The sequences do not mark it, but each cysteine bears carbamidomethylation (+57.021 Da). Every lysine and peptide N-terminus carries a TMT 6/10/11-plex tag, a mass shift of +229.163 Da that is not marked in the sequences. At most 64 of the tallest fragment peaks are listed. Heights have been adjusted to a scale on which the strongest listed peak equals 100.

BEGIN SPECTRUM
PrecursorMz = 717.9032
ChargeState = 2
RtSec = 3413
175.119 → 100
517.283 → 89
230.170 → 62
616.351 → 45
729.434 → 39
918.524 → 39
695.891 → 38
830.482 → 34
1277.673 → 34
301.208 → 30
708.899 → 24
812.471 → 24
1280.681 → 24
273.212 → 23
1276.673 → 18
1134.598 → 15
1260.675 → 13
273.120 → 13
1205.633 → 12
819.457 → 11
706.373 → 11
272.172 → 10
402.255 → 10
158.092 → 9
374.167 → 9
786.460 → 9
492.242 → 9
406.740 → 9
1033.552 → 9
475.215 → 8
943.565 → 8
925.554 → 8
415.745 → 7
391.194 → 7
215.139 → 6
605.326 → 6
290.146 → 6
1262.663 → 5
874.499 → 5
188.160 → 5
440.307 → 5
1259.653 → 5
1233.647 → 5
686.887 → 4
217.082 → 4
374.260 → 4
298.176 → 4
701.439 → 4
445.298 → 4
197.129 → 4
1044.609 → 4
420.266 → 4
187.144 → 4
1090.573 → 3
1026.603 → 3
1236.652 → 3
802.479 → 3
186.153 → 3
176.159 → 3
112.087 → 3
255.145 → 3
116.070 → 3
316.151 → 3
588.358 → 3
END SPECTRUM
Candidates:
1. ATDVLTITTDR - 99%
Modifications: only the fixed ones | Elemental formula: C58[13C]4H108N15[15N]O22 | Precursor error: -0.7 ppm | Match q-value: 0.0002 | Taxon: Mus musculus | Neutral mass: 1433.792 Da
Annotated peaks: {"175.119": "y1", "517.283": "b3", "230.170": "whole tag", "616.351": "b4", "729.434": "b5", "918.524": "y8", "830.482": "b6", "301.208": "b1", "708.899": "prec-18^2+", "812.471": "b6-18", "273.212": "a1", "1134.598": "y10", "273.120": "y2-17", "819.457": "y7", "706.373": "y6", "402.255": "b2", "158.092": "y1-17", "374.167": "y3-17", "492.242": "y4", "1033.552": "y9", "475.215": "y4-17", "943.565": "b7", "925.554": "b7-18", "391.194": "y3", "215.139": "LT internal", "605.326": "y5", "290.146": "y2", "217.082": "TD internal", "374.260": "a2", "701.439": "a5", "197.129": "LT-18 internal", "1044.609": "b8", "187.144": "LT-28 internal", "1026.603": "b8-18", "112.087": "immonium R-17", "316.151": "TDV internal", "588.358": "a4"}

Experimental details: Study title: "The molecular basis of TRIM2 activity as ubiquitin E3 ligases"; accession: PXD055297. Species listed for the study: Homo sapiens and Mus musculus. Sample details: method: TMT isobaric labelling, high pH reversed-phase fractionation, nanoLC-MS/MS DDA; fraction: fraction 10. Protease used: trypsin. Dissociation method: HCD.